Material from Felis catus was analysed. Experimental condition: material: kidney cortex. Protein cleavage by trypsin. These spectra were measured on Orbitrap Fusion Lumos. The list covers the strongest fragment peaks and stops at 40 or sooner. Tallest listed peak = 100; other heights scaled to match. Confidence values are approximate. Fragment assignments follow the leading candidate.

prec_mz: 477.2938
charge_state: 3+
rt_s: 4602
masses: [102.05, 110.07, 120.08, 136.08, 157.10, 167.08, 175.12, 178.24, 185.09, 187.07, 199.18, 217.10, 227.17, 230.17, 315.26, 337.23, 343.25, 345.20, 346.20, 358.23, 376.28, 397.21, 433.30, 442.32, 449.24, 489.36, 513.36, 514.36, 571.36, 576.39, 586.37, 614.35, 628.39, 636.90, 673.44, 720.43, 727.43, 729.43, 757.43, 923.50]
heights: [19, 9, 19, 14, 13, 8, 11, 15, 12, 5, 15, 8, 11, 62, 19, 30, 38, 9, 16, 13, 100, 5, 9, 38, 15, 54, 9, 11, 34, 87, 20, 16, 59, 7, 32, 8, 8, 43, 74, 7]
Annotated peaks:
- Imm-E, 102.05
- internal-PS-CO, 157.10
- internal-PS-H2O, 167.08
- internal-PS, 185.09
- internal-EG, 187.07
- tag ion, 230.17
- a1, 315.26
- y4 2+, 337.23
- b1, 343.25
- y1, 376.28
- b2, 442.32
- y2, 489.36
- b3, 571.36
- y3, 576.39
- b4, 628.39
- y4, 673.44
- a5, 729.43
- b5, 757.43
- b7-H2O, 923.50
Leading candidate: (+229.16)-IVEGEPSLK(+229.16)
Match probability: 99%
Modified residues: a TMT 6/10/11-plex tag on the N-terminus and a TMT 6/10/11-plex tag on K9
Elemental formula: C59[13C]8H114N12[15N]2O19
Precursor error: +0.1 ppm
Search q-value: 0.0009
From protein: Polymeric immunoglobulin receptor (PIGR, A0ABI7W8F2)
Residues: 456-464
Residues whose order the peaks leave open: none